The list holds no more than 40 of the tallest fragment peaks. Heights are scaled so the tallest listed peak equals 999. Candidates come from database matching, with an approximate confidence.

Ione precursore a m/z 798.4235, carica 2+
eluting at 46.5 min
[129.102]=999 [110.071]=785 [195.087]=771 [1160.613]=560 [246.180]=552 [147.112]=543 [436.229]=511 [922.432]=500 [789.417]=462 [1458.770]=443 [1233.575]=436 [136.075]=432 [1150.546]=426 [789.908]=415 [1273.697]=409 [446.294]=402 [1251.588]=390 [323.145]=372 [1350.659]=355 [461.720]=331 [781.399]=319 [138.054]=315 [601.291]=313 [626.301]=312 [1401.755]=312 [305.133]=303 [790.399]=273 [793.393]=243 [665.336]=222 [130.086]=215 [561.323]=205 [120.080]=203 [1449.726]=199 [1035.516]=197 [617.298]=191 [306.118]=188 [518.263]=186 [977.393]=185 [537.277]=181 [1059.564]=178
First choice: HGQITQQELDTVVK (very high)
Chemical formula: C68H114N20O24
Monoisotopic mass: 1594.8315 Da
Precursor mass error: +0.6 ppm
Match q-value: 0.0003
Precursor neutral mass: 1594.832 Da
Order taken from the database: none
What each peak is:
[129.102]=999(y1-H2O+) [110.071]=785(immonium H) [195.087]=771(b2+) [1160.613]=560(y10+) [246.180]=552(y2+) [147.112]=543(y1+) [436.229]=511(b4+) [922.432]=500(b8+) [789.417]=462(precursor-H2O++) [1458.770]=443(y13+) [1233.575]=436(b11-H2O+) [136.075]=432(none) [1150.546]=426(b10+) [789.908]=415(precursor-NH3++) [1273.697]=409(y11+) [446.294]=402(y4+) [1251.588]=390(b11+) [323.145]=372(b3+) [1350.659]=355(b12+) [461.720]=331(b8++) [781.399]=319(none) [138.054]=315(none) [601.291]=313(none) [626.301]=312(b11++) [1401.755]=312(y12+) [305.133]=303(b3-H2O+) [790.399]=273(none) [793.393]=243(b7+) [665.336]=222(b6+) [130.086]=215(y1-NH3+) [561.323]=205(y5+) [120.080]=203(none) [1449.726]=199(b13+) [1035.516]=197(b9+) [617.298]=191(b11-H2O++) [306.118]=188(b3-NH3+) [518.263]=186(b9++) [977.393]=185(none) [537.277]=181(b5+) [1059.564]=178(y9+)

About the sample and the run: The sample was sourced from Homo sapiens. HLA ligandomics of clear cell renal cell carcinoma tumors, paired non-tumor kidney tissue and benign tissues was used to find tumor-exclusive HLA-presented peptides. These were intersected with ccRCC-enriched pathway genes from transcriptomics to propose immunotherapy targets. HLA class I (W6/32) and class II (Tü39, L243) peptide complexes immunoaffinity purified from tissue; peptides analysed by reversed-phase nanoLC-MS/MS on LTQ Orbitrap, five technical replicates per sample; Proteome Discoverer search, unspecific cleavage, 5% FDR. Sample conditions: material: tumor tissue; clinical group: clear cell renal cell carcinoma; extract: HLA class II peptides (Tü39 and L243 immunoprecipitation). Prep note: protease digestion skipped. Which instrument and fragmentation? LTQ Orbitrap and HCD.